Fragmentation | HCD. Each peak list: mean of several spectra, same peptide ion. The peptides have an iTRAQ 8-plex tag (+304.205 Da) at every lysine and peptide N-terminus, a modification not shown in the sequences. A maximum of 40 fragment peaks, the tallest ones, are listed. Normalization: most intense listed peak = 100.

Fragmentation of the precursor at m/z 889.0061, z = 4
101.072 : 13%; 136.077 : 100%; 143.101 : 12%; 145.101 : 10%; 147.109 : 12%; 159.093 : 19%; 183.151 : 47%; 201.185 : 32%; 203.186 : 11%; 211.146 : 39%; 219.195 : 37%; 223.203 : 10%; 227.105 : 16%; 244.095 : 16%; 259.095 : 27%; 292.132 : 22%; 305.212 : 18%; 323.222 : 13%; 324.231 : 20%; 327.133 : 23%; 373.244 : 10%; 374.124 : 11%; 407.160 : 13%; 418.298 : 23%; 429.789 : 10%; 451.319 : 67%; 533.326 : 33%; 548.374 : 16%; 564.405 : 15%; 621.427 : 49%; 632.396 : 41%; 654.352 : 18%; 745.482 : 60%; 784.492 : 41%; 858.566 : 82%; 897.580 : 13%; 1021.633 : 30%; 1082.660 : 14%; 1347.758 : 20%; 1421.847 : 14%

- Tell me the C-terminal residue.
  Lysine (K).

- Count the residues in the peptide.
  The peptide has 26 residues.

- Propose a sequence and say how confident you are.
  IDVLLYQDTIPILSENPEINALYGIK [high]

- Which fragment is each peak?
  101.072 (imm Q), 136.077 (imm Y), 183.151 (int(IP-CO)), 211.146 (int(IP)), 227.105 (int(PE)), 244.095 (int(QD)), 292.132 (int(YQ)), 305.212 (whole tag), 324.231 (int(IPI)), 407.160 (int(YQD)), 418.298 (b1), 451.319 (y1), 533.326 (b2), 564.405 (y2), 621.427 (y3), 632.396 (b3), 654.352 (int(PILSEN)), 745.482 (b4), 784.492 (y4), 858.566 (b5), 897.580 (y5), 1021.633 (b6), 1082.660 (y7), 1347.758 (b9-H2O), 1421.847 (y10)

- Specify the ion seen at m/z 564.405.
  m/z: 564.405 | Ion: y2 | Description: the last 2 residues (IK), charge 1+

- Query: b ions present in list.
  b1, b2, b3, b4, b5 and b6.